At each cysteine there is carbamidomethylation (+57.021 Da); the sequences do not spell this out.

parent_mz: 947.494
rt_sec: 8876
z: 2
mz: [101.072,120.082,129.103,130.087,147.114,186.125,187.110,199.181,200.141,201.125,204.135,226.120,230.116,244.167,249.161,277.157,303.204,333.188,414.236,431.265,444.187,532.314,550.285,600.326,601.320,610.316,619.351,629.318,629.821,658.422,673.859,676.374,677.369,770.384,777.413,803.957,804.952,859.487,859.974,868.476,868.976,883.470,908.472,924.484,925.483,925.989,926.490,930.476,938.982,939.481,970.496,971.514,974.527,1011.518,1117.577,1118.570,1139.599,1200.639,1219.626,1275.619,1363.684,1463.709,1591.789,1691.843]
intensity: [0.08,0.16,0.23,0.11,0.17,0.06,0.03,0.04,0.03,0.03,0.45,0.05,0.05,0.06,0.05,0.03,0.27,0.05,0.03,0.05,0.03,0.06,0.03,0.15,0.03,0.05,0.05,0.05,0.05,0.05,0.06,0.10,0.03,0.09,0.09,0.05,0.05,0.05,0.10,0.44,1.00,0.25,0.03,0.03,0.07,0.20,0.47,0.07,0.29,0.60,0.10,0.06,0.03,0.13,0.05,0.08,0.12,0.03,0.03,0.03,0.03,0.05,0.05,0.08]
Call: [Carbamyl]-DERVNLLSFTGSTQVGK
Conf.: 99%
Mods: carbamylation on the N-terminus
Chemical formula: C80H132N24O29
Monoisotopic mass: 1892.9592 Da
Bond coverage: 14 of 16
Protein: Alpha-aminoadipic semialdehyde dehydrogenase (ALDH7A1, P49419)
Residues: 264-280
Taxon: Homo sapiens
Residues the ladder does not order: V4-L6
Fragment assignments: Imm-Q at 101.072, Imm-F at 120.082, y1-H2O at 129.103, y1-NH3 at 130.087, y1 at 147.114, y2-H2O at 186.125, y2-NH3 at 187.110, int. LS at 201.125, y2 at 204.135, int. TQ at 230.116, y3 at 303.204, y4-NH3 at 414.236, y4 at 431.265, b3 at 444.187, y5 at 532.314, b9-H2O++ at 550.285, y6 at 619.351, b11-H2O++ at 629.318, b11-NH3++ at 629.821, y7 at 676.374, b6 at 770.384, y8 at 777.413, y15++ at 803.957, y16-NH3++ at 859.974, y16++ at 868.476, b7 at 883.470, y9 at 924.484, parent-NH3++ at 938.982, parent-NH3++ 13C at 939.481, b8 at 970.496, y10 at 1011.518, b9 at 1117.577, b11 at 1275.619, b13 at 1463.709, b14 at 1591.789

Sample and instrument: The biological source of the sample is Homo sapiens. Sample details: method: Q Exactive, LC-MS/MS. Protein cleavage by trypsin. Dissociation method: HCD.